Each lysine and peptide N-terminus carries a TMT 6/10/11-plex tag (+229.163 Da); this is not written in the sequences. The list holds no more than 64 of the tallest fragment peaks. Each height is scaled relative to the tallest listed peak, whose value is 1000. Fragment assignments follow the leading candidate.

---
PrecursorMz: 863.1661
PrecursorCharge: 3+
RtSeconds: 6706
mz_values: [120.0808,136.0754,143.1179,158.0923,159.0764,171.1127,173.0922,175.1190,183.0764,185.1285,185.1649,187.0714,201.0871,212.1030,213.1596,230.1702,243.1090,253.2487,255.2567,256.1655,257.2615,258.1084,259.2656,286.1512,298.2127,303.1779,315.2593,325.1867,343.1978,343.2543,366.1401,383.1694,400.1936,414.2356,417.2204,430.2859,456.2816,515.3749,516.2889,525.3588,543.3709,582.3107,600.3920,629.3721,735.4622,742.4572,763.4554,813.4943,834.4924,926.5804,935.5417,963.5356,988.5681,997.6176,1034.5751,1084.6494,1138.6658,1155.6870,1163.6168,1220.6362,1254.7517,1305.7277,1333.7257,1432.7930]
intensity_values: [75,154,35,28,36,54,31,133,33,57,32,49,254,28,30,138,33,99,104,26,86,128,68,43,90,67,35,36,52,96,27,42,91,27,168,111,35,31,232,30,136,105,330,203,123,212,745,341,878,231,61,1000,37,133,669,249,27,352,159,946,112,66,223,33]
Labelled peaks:
175.1190  y1 +R
303.1779  y2 +Q
417.2204  y3 +N
516.2889  y4 +V
629.3721  y5 +L
742.4572  y6 +L
813.4943  y7 +A
926.5804  y8 +L
997.6176  y9 +A
1084.6494  y10 +S
1155.6870  y11 +A
1254.7517  y12 +V
343.2543  b1 +I
430.2859  b2 +S
543.3709  b3 +I
600.3920  b4 +G
763.4554  b5 +Y
834.4924  b6 +A
963.5356  b7 +E
1034.5751  b8 +A
1163.6168  b9 +E
1220.6362  b10 +G
1333.7257  b11 +L
1432.7930  b12 +V
158.0923  y1-17
286.1512  y2-17
400.1936  y3-17
1138.6658  y11-17
525.3588  b3-18
315.2593  a1
515.3749  a3
735.4622  a5
935.5417  a7
1305.7277  a11
143.1179  int(IG-28)
159.0764  int(AS)
171.1127  int(IG)
173.0922  int(AE-28)
183.0764  int(AE-18)
185.1285  int(AL)
185.1649  int(LV-28)
187.0714  int(EG)
201.0871  int(AE)
213.1596  int(LV)
243.1090  int(NQ)
256.1655  int(ALA)
258.1084  int(AEG)
298.2127  int(LAL)
343.1978  int(ASAL)
136.0754  imm(Y)
230.1702  whole tag
What it could be:
1. ISIGYAEAEGLVASALALLVNQR (prob. 0.99)
Formula: C113[13C]4H196N29[15N]O35 | Theoretical neutral mass: 2586.4584 Da | Mass error: +7.0 ppm | Intensity explained: 93% | Cleavages seen: 22 of 22 | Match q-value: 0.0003 | Observed mass: 2586.476 Da | Stretches of unproven order: none

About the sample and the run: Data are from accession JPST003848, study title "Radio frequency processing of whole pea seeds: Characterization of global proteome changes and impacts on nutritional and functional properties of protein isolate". Source species: Lathyrus oleraceus subsp. oleraceus. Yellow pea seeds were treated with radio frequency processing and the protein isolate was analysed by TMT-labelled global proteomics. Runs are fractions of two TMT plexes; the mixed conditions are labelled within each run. Digestion: trypsin. The spectra were recorded on Q Exactive.